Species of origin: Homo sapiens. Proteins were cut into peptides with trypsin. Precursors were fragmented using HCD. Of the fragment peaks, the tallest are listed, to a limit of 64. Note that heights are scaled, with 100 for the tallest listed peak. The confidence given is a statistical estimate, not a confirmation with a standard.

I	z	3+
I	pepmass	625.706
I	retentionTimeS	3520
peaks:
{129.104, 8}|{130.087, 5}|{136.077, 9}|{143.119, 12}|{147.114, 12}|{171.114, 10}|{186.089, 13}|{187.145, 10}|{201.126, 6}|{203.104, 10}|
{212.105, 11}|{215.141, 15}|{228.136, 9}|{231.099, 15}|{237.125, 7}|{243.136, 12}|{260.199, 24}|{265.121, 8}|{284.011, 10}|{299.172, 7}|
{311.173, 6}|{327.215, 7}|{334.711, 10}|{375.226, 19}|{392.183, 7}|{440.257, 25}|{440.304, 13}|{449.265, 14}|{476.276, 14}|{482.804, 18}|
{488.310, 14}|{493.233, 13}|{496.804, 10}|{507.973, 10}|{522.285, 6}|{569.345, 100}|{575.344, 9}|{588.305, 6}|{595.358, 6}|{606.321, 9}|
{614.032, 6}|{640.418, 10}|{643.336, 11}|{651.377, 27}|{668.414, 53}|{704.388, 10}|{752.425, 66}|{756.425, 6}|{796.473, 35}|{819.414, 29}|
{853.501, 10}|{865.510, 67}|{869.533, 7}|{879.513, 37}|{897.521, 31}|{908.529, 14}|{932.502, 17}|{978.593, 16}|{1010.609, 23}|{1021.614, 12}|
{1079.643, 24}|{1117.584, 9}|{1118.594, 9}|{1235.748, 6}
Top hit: RAVIEVQTLITYIDLK, 99%
Intensity explained: 72%
Backbone bonds with an ion: 13 of 15
From protein: BAG family molecular chaperone regulator 5 (BAG5, Q9UL15)
Measured neutral mass: 1874.096 Da
Annotation: y1-H2O (129.104) | y1-NH3 (130.087) | imm. Y (136.077) | int AV-CO (143.119) | y1 (147.114) | int AV (171.114) | int TL-CO (187.145) | int TL (215.141) | int VQ (228.136) | int TY-CO (237.125) | int IE (243.136) | y2 (260.199) | int TY (265.121) | b3 (327.215) | b6^2+ (334.711) | y3 (375.226) | int YID (392.183) | b8-H2O^2+ (440.257) | b4 (440.304) | b8^2+ (449.265) | y4 (488.310) | int TYID (493.233) | b9-H2O^2+ (496.804) | b5 (569.345) | a6 (640.418) | y5 (651.377) | b6 (668.414) | y6 (752.425) | b7 (796.473) | y7 (865.510) | a8 (869.533) | b8-H2O (879.513) | b8 (897.521) | y8 (978.593) | b9 (1010.609) | y9 (1079.643)
Probably co-isolated: TELQGLIGQLDEVSLEK, charge 3, m/z 624.67; its peaks: b2 (231.099) | y4 (476.276) | y5 (575.344) | y6 (704.388) | y7 (819.414) | y8 (932.502) | y10 (1117.584)